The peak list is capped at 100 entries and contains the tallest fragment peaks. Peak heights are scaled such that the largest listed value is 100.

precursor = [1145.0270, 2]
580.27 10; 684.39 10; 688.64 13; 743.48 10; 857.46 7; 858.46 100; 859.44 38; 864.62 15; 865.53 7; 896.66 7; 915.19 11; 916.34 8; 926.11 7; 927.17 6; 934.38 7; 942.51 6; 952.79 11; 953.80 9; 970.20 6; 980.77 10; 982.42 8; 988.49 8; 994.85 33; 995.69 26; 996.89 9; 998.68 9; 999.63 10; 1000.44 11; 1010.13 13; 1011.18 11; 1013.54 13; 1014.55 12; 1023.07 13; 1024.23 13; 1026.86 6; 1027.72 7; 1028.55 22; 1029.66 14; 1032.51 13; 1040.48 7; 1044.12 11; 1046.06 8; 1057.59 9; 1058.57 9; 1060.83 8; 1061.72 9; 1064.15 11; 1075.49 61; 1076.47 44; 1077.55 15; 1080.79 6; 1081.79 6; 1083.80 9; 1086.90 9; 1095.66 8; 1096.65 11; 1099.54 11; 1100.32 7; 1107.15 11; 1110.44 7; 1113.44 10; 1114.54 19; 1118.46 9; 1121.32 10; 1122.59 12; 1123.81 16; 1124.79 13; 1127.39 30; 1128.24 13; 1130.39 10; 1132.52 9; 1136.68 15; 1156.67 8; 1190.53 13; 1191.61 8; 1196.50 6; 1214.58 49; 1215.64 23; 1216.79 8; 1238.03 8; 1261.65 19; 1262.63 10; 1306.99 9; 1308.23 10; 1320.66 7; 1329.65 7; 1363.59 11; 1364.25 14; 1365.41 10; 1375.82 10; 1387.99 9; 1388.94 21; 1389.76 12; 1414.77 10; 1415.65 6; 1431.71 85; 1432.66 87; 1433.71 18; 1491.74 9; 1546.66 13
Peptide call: (tmtpro)-GSMYDGLADNYNYGTTSR
Reliability: 0.99
Other possibilities: none in contention
Mass error: +2.4 ppm; Explained intensity: 43%; Cleavages seen: 8 of 17; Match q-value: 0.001; Source protein: Plakophilin-1 (PKP1, Q13835); Residues: 68-85; Neutral mass: 2288.039 Da; Residues whose order the peaks leave open: G1-M3, G6-L7, N10-Y11, Y13-R18
Fragment assignments: {"b3": 580.27, "y6": 684.39, "b4": 743.48, "b5": 858.46, "b5 M+1": 859.44, "b7": 1028.55, "b7 M+1": 1029.66, "y9": 1075.49, "y9 M+1": 1076.47, "b8": 1099.54, "y10": 1190.53, "y10 M+1": 1191.61, "b9": 1214.58, "b9 M+1": 1215.64, "y11": 1261.65, "y11 M+1": 1262.63, "y13": 1431.71, "y13 M+1": 1432.66, "b11": 1491.74, "y14": 1546.66}

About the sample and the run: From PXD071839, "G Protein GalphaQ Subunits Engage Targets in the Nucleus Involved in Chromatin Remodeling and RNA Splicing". The sample was prepared from Homo sapiens. The sample: strain: HEK293A; material: cells; extract: streptavidin pulldown of biotinylated proteins; multiplexed conditions: Galphaq(Q209L)-TurboID, Galphaq(wild type)-TurboID, TurboID-CaaX control. Proteins were digested with trypsin. These are CID spectra acquired on Orbitrap Fusion. The fragment scans are low resolution (about ±0.5 m/z).